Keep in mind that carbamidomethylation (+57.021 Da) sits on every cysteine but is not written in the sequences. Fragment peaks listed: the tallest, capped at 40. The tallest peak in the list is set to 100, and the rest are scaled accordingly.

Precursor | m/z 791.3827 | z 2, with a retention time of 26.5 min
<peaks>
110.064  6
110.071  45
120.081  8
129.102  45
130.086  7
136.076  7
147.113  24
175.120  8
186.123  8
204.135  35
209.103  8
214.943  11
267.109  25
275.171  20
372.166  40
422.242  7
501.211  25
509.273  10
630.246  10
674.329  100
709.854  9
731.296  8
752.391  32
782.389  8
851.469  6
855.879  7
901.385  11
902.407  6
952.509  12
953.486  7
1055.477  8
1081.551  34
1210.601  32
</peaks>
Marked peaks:
immonium H 110.071
immonium F 120.081
y1-H2O 129.102
y1-NH3 130.086
immonium Y 136.076
y1 147.113
y2-H2O 186.123
y2 204.135
internal-AH 209.103
internal-HE 267.109
y3 275.171
b3 372.166
y4 422.242
b4 501.211
y5 509.273
b5 630.246
y13++ 674.329
y14++ 709.854
b6 731.296
y8 752.391
precursor-H2O++ 782.389
y9 851.469
y10 952.509
b10-H2O 1055.477
y11 1081.551
y12 1210.601
Likeliest peptide: YAHEETVATASFAGK (confidence 99%)
Chemical formula: C70H104N18O24; Precursor mass error: +2.4 ppm; Share of listed intensity explained: 91%

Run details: Proteins were cut into peptides with trypsin. Spectra were acquired on Q Exactive HF.